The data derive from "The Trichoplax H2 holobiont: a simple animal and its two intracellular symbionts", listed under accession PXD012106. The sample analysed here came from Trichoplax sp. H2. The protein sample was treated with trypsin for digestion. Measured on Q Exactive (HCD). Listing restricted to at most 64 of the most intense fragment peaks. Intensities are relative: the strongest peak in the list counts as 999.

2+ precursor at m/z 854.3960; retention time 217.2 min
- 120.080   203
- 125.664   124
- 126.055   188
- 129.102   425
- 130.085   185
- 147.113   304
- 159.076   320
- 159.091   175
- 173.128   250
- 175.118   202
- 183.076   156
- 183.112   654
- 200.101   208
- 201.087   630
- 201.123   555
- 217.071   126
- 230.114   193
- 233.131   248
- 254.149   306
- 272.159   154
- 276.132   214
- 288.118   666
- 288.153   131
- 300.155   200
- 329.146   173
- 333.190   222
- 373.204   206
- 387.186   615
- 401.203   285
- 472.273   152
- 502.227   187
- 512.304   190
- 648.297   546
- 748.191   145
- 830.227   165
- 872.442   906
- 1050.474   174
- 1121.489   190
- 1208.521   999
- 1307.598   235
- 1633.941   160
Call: ISAEVSAEC(+57.02)LGEEWK
Assignment confidence: near certain
Theoretical neutral mass: 1706.7822 Da
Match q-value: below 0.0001
Order taken from the database: I1-S2, A7-L10, G11-E13
Ions assigned:
129.102 → y1-H2O
130.085 → y1-NH3
147.113 → y1
159.076 → int SA
159.091 → imm. W
173.128 → a2
183.076 → int AE-H2O
183.112 → b2-H2O
201.087 → int AE
201.123 → b2
254.149 → b3-H2O
272.159 → b3
288.118 → int SAE
300.155 → int AEV
333.190 → y2
373.204 → a4
387.186 → int SAEV
401.203 → b4
648.297 → y5
1121.489 → y9
1208.521 → y10
1307.598 → y11